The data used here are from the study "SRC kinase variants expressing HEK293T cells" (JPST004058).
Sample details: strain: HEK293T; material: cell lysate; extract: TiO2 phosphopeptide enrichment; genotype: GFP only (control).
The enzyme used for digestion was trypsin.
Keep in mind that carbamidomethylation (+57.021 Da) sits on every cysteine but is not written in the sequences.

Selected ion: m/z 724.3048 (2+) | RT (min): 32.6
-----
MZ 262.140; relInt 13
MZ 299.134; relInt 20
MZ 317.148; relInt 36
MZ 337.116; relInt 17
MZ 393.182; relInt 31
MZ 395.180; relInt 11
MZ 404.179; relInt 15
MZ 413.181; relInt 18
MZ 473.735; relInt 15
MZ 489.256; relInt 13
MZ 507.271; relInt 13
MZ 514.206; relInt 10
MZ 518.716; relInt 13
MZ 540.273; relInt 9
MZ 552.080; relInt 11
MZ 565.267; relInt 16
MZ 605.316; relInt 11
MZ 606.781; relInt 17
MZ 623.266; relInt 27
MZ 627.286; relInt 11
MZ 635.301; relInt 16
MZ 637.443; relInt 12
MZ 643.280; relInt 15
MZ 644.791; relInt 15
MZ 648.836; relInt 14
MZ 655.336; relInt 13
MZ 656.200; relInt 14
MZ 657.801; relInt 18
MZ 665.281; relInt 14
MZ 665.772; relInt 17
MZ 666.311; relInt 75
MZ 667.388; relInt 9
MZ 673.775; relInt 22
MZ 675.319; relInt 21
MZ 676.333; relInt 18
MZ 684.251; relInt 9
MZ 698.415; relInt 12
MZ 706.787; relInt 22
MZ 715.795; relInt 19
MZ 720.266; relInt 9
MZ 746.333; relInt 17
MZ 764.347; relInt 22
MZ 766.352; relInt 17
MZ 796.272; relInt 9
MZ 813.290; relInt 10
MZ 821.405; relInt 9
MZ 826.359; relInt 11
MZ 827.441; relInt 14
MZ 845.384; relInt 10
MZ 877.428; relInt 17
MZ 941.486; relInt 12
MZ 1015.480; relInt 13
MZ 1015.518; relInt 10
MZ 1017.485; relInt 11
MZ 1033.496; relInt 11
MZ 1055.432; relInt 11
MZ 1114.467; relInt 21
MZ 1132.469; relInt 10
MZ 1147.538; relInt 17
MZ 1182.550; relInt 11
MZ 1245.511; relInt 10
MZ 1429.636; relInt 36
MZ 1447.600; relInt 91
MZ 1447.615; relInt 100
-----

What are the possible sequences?
TTNSS[+79.9663]LEEIMDK, 90%; or TTNS[+79.9663]SLEEIMDK, 10%

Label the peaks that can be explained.
y2: 262.14
b3-H2O: 299.13
b3: 317.15
y3: 393.18
b4: 404.18
y8-H3PO4(2+): 473.74
y8-NH3(2+): 514.21
y10(2+): 623.27
y5: 635.30
y11-NH3(2+): 665.28
y11(2+): 673.78
prec-H3PO4(2+): 675.32
b6: 684.25
prec-NH3(2+): 715.80
y6-H2O: 746.33
y6: 764.35
b7-NH3: 796.27
b7: 813.29
y7: 877.43
y9-H3PO4: 1033.50
b9: 1055.43
y10-H3PO4: 1147.54
y10: 1245.51
prec: 1447.60